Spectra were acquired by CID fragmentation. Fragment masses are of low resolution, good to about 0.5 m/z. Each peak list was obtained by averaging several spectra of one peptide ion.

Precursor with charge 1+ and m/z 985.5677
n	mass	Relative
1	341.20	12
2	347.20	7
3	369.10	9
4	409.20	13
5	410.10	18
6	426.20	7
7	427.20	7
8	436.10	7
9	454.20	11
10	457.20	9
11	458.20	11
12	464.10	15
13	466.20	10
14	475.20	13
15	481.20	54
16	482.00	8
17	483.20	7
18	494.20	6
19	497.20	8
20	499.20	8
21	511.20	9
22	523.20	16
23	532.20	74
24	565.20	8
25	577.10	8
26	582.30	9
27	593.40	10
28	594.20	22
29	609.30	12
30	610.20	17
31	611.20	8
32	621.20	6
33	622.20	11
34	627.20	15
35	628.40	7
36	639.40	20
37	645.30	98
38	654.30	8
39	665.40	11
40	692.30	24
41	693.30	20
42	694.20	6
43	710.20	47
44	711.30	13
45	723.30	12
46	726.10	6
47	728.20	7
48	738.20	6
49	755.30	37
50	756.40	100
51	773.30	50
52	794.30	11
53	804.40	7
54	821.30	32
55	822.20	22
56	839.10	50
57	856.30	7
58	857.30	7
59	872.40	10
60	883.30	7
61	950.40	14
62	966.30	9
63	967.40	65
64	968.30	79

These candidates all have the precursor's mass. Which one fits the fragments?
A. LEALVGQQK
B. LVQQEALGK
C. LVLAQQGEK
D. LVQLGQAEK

The answer is D.

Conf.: 99%
Peak assignments:
756.40  y7-NH3+
645.30  y6+
532.20  y5+
967.40  p-H2O+
773.30  y7+
710.20  b7+
755.30  y7-H2O+
821.30  b8-H2O+
692.30  b7-H2O+
822.20  b8-H2O+ 13C
639.40  b6+
627.20  y6-H2O+
711.30  b7+ 13C
475.20  y4+
341.20  b3+
454.20  b4+
872.40  y8+
511.20  b5+
457.20  y4-H2O+